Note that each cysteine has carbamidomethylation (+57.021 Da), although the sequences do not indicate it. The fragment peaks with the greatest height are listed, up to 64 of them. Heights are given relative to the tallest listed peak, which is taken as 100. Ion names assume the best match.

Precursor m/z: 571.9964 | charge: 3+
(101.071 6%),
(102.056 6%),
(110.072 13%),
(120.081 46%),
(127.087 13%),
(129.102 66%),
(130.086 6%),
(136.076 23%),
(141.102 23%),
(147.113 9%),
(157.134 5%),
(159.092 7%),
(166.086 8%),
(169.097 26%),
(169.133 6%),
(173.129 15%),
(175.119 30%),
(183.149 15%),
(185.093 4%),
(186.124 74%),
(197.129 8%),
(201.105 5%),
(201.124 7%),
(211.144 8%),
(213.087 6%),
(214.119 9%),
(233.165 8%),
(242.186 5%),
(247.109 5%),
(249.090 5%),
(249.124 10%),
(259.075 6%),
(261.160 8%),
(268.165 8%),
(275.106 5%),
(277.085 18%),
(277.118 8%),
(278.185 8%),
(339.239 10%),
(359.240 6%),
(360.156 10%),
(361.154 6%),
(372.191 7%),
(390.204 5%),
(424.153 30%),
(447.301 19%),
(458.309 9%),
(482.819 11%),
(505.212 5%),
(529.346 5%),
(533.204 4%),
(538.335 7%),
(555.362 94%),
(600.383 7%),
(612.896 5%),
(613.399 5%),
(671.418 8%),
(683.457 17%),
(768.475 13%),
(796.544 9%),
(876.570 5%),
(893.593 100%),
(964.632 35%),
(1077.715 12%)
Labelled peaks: 175.12 = y1, 359.24 = y3, 458.31 = y4, 555.36 = y5, 278.19 = y5++, 683.46 = y6, 796.54 = y7, 893.59 = y8, 447.30 = y8++, 964.63 = y9, 482.82 = y9++, 1077.72 = y10, 612.90 = y11++, 214.12 = b2, 361.15 = b3, 538.34 = y5-NH3, 876.57 = y8-NH3, 186.12 = a2, 141.10 = int(AP-CO), 169.10 = int(AP), 169.13 = int(PV-CO), 183.15 = int(PL-CO), 197.13 = int(PV), 211.14 = int(PL), 233.17 = int(FL-CO), 242.19 = int(LK), 247.11 = int(VM(ox)), 249.09 = int(M(ox)E-CO), 249.12 = int(EF-CO), 259.08 = int(M(ox)E-H2O), 261.16 = int(FL), 268.17 = int(PVA), 277.09 = int(M(ox)E), 277.12 = int(EF), 339.24 = int(PLK), 372.19 = int(EFL-H2O), 390.20 = int(EFL), 424.15 = int(M(ox)EF), 102.06 = imm(E), 120.08 = imm(F), 613.40 = y11++ isotope
Top candidate: NVM(ox)EFLAPLKPVAIR [0.99]
PTMs: oxidation on M3; Chemical formula: C79H132N20O20S; Monoisotopic mass: 1712.9647 Da; Precursor error: +1.5 ppm; Protein: Probable RNA-binding protein 19 (RBM19, Q9Y4C8); Observed mass: 1712.967 Da; Order not shown by the fragments: N1-V2, A13-I14

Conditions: The sample material stems from Homo sapiens. Experimental condition: material: fibroblast cells; treatment: interleukin 1-beta; extract: nuclear protein fraction; method: data-dependent LC-MS/MS, Q Exactive, label-free. Proteolytic enzyme: trypsin. The data were collected using HCD fragmentation.